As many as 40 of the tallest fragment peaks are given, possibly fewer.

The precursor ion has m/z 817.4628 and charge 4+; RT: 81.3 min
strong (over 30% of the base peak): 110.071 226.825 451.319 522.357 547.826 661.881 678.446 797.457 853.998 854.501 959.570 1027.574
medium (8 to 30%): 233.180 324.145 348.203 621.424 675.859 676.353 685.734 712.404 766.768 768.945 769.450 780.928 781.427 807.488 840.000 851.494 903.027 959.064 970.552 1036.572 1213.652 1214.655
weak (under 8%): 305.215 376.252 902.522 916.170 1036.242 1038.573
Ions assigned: 451.319 [y1], 522.357 [y2], 621.424 [y3], 678.446 [y4], 807.488 [y5], 970.552 [y6], 1027.574 [y7], 1213.652 [y8], 675.859 [y9^2+], 780.928 [y11^2+], 376.252 [b1], 547.826 [b5^2+], 661.881 [b7^2+], 712.404 [b8^2+], 768.945 [b9^2+], 797.457 [b10^2+], 853.998 [b11^2+], 902.522 [b12^2+], 959.064 [b13^2+], 324.145 [int. HW], 348.203 [int. PIH], 110.071 [imm. H], 305.215 [whole tag], 769.450 [b9^2+ 13C], 781.427 [y11^2+ 13C], 854.501 [b11^2+ 13C], 903.027 [b12^2+ 13C], 959.570 [b13^2+ 13C], 1214.655 [y8 13C]
Candidates, best first: {"(tmtpro)-ANGK(tmtpro)DIDTIGIPIHWGYEGVAK(tmtpro)": 0.99}
Formula: C131[13C]21H239N31[15N]6O41
Precursor error: -1.8 ppm
Explained intensity: 84%
Backbone bonds with an ion: 17 of 21
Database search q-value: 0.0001
Order not shown by the fragments: N2-D5, I6-D7

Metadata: Proteolysis was carried out with trypsin. The data come from Orbitrap Fusion Lumos.